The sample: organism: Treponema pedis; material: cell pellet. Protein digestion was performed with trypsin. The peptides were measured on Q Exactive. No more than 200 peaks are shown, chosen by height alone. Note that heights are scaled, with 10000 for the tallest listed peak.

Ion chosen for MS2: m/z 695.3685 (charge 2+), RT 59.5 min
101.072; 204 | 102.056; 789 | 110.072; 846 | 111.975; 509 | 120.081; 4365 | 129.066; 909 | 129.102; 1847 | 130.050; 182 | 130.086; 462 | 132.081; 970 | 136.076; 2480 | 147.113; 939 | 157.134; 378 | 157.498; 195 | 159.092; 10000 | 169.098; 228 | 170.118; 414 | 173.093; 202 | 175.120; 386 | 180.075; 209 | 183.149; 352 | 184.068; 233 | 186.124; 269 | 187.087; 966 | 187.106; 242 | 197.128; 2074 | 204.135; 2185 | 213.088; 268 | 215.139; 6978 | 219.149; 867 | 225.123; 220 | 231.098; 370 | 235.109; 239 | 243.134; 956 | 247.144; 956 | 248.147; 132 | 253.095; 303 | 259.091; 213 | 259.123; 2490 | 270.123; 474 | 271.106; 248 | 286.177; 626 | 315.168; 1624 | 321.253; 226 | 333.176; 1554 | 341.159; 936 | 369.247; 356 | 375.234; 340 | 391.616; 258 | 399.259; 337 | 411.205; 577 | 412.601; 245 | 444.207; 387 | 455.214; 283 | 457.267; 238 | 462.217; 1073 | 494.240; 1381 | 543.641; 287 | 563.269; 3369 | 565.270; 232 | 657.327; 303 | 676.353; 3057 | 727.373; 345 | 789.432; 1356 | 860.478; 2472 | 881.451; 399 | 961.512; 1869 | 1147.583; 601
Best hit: EIWTAILTEEGK
Est. probability: 99%
Formula: C63H100N14O21
Share of listed intensity explained: 62%
Bonds covered: 10 of 11
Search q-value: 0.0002
Protein: Uncharacterized protein (TPE_2547, S6A962)
Order not fixed by the main ion series: E1-I2
Peak identities: y1 at 147.113, y2 at 204.135, y3 at 333.176, y4 at 462.217, y5 at 563.269, y6 at 676.353, y7 at 789.432, y8 at 860.478, y9 at 961.512, y10 at 1147.583, b2 at 243.134, y1-H2O at 129.102, y1-NH3 at 130.086, y2-H2O at 186.124, y2-NH3 at 187.106, y3-H2O at 315.168, y4-H2O at 444.207, b2-H2O at 225.123, b3-H2O at 411.205, a1 at 102.056, a2 at 215.139, internal-TA at 173.093, internal-TE-H2O at 213.088, internal-TE at 231.098, internal-EE at 259.091, internal-TAI at 286.177, internal-TAIL at 399.259, internal-ILTE at 457.267, W immonium at 159.092